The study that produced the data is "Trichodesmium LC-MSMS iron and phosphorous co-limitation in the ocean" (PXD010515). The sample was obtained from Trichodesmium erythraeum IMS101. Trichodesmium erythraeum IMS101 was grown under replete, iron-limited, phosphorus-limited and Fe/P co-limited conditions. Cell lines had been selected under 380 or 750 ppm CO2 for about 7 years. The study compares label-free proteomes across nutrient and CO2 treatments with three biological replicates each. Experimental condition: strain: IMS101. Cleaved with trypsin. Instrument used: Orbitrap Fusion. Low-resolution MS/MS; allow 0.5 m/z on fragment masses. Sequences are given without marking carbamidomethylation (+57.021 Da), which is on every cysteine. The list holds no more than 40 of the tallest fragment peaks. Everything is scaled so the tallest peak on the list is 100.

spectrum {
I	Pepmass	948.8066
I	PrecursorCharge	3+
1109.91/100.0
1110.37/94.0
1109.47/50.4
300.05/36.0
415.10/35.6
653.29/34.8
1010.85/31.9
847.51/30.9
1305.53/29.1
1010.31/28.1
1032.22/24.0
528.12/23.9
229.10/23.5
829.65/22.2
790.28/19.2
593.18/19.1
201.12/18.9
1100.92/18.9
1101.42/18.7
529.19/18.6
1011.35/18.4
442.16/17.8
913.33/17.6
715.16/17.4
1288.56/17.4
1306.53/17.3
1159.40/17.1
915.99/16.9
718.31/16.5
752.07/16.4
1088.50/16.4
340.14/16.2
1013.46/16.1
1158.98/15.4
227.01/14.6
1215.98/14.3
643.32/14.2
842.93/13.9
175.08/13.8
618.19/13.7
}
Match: DLGELVPTPTNETGN[Deamidated]NVGLLTDDRFR, probability 30%
Ions assigned:
175.08 y1
229.10 b2
415.10 b4
528.12 b5
593.18 y4
653.29 y11++
790.28 y14++
1010.85 y18++
1100.92 y20-NH3++ or y20-H2O++
1109.91 y20++
1159.40 y21++
1215.98 y22++
1288.56 y11-NH3
1305.53 y11
1306.53 y11 iso1